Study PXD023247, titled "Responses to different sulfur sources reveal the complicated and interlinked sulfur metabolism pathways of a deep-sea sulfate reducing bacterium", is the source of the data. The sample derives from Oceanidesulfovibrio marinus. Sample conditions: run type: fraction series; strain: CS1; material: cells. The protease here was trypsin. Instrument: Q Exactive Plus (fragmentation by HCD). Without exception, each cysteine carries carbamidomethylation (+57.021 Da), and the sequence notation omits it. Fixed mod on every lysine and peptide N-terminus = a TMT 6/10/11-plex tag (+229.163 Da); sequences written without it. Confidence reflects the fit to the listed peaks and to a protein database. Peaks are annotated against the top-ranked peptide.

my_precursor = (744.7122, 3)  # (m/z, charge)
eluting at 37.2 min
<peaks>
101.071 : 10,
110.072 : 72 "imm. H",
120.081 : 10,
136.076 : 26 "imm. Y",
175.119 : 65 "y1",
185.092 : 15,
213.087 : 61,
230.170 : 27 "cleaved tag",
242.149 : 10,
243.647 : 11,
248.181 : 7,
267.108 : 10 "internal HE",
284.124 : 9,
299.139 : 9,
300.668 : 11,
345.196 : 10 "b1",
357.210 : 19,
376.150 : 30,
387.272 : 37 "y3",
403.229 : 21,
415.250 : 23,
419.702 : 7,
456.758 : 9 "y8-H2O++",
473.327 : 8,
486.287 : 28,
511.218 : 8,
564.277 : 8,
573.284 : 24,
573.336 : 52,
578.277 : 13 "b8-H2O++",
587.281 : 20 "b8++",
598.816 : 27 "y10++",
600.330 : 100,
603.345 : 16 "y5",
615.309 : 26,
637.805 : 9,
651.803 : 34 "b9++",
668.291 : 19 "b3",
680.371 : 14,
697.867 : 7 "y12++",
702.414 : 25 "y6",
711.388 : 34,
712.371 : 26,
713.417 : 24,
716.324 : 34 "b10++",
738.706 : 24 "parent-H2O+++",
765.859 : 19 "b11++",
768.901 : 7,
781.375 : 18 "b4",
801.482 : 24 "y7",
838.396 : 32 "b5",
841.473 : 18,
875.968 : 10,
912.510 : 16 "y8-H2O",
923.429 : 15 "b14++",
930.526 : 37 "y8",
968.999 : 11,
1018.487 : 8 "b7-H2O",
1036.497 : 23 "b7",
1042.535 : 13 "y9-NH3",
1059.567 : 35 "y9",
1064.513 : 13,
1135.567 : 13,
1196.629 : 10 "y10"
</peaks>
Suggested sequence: DYCLGPTHEEVVTDLVR
Assignment confidence: almost certain
Formula: C94[13C]4H155N24[15N]O32S | Theoretical neutral mass: 2231.1095 Da | Mass error: +2.3 ppm | Matched intensity: 51% | Backbone bonds with an ion: 12 of 16 | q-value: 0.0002 | Protein: Proline--tRNA ligase (proS, A0A6P1ZGF5) | Protein positions: 103-119 | Taxon: Oceanidesulfovibrio marinus
Probable co-eluting peptide: NAANLQAPDYYGEFGETLDKPSHQPDVER [z=5] - 403.229 is y3, 415.250 is b2, 486.287 is b3, 600.330 is b4, 615.309 is y5, 713.417 is b5, 841.473 is b6, 1064.513 is y9